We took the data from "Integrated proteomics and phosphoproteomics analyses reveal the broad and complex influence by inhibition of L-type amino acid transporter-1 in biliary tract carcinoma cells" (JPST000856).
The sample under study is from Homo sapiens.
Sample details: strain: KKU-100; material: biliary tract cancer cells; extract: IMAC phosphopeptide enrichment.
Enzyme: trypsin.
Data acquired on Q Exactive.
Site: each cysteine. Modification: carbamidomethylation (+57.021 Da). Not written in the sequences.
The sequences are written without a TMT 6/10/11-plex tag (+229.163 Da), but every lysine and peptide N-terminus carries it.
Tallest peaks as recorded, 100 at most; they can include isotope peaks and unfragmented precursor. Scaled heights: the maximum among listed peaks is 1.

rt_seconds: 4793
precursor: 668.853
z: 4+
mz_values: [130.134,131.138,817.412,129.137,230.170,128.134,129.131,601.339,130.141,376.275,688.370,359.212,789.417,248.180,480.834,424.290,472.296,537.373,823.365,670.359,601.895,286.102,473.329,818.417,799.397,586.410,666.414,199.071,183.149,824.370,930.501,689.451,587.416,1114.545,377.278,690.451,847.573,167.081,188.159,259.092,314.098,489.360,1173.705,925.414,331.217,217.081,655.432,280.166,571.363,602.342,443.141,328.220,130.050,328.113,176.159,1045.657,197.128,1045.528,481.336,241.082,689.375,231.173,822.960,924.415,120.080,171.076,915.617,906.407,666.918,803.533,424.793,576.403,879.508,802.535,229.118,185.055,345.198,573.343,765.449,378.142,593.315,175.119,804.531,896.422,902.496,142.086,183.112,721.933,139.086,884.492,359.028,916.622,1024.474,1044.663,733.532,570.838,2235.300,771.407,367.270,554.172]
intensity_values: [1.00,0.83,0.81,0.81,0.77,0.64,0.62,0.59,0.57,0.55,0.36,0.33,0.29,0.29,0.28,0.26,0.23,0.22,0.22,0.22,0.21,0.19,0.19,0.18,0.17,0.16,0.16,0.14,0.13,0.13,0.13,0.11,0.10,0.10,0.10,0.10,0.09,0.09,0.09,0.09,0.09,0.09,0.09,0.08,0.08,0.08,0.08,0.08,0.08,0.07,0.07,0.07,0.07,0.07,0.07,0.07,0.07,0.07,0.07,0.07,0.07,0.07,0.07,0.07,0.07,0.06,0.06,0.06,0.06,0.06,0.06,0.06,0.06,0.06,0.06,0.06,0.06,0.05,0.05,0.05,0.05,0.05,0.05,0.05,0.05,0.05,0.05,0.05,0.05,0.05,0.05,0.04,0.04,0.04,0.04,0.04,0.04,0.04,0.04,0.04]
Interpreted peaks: y(1) +K 376.275 | y(2) +K 733.532 | y(2)^2 367.270 | y(3) +N 847.573 | y(3)^2 424.290 | y(4)^2 +I 480.834 | y(5)^2 +L 537.373 | y(6)^2 +E 601.895 | y(7)^2 +E 666.414 | b(1) +E 359.212 | b(2) +I 472.296 | b(3) +E 601.339 | b(4) +S 688.370 | b(5) +E 817.412 | b(6) +I 930.501 | b(7) +D 1045.528 | y(8)-18^2 721.933 | y(9)-98^2 765.449 | y(10)-98^2 822.960 | y(11)-98^2 879.508 | b(5)-18 799.397 | b(8)-98 1114.545 | a(1) 331.217 | a(3) 573.343 | a(5) 789.417 | a(6) 902.496 | int. ES-18 199.071 | int. ES 217.081 | int. ID 229.118 | int. EE-18 241.082 | int. EE 259.092 | whole tag 230.170 | reporter ion 128.134 | reporter ion 129.131 | reporter ion 129.137 | reporter ion 130.134 | reporter ion 130.141 | reporter ion 131.138 | whole tag iso1 231.173 | y(1) iso1 377.278 | y(3)^2 iso1 424.793 | y(4)^2 iso1 481.336 | b(3) iso1 602.342 | y(7)^2 iso1 666.918 | b(4) iso1 689.375 | b(5) iso1 818.417
Possible sequences:
1) EIESEIDS[Phospho]EEELINKK, firm, 99%
Modified residues: phosphorylation on S8
Molecular formula: C104[13C]12H194N22[15N]3O43P
Monoisotopic mass: 2671.3814 Da
Bonds covered: 14 of 15
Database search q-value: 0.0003
Taxon: Homo sapiens
Neutral mass: 2671.383 Da